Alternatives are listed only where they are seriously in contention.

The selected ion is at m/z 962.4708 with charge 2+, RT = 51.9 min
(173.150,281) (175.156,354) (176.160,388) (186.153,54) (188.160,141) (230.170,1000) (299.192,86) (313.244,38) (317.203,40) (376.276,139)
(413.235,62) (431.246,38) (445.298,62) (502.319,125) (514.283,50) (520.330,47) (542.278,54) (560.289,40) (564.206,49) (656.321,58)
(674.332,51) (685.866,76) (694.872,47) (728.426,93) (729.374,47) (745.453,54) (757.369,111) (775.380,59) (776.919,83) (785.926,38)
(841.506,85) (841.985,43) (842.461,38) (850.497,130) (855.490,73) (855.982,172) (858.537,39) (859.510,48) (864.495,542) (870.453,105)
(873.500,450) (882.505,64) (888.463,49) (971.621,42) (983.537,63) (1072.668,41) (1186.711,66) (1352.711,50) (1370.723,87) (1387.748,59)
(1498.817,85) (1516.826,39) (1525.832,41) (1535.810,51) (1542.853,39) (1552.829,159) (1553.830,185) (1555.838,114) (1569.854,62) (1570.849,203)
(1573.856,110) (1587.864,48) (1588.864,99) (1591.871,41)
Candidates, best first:
* (+229.16)-S(+79.97)NENTIISRGS(+79.97)K(+229.16): 30%
* (+229.16)-S(+79.97)NENTIIS(+79.97)RGSK(+229.16): 30%
* (+229.16)-SNENT(+79.97)IIS(+79.97)RGSK(+229.16): 15%
* (+229.16)-SNENT(+79.97)IISRGS(+79.97)K(+229.16): 15%
Too few site-determining ions to place the modification firmly.
From protein: P-type Ca(2+) transporter (PF3D7_0106300, Q76NN8)
Residues: 482-493
Neutral mass: 1922.927 Da
Assignments (best match): tag ion = 230.170; y1 = 376.276; y3-H3PO4 = 502.319; b5-H3PO4 = 757.369; b6-H3PO4 = 870.453; y9-H3PO4 = 1186.711; b7-H3PO4 = 983.537; y2-H3PO4 = 445.298; b2-H3PO4 = 413.235; b4-H3PO4 = 656.321; b3-H3PO4 = 542.278; y5-H3PO4 = 745.453; y7-H3PO4 = 971.621; y8-H3PO4 = 1072.668; y6-H3PO4 = 858.537

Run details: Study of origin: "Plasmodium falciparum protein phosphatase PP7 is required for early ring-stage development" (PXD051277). organism=Plasmodium falciparum 3D7. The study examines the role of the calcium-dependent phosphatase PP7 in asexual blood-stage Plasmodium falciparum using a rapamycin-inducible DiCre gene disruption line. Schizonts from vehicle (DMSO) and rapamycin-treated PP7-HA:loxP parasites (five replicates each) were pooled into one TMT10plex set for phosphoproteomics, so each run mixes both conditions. The protease here was trypsin. Instrument used: Orbitrap Eclipse. Fragmentation used: HCD.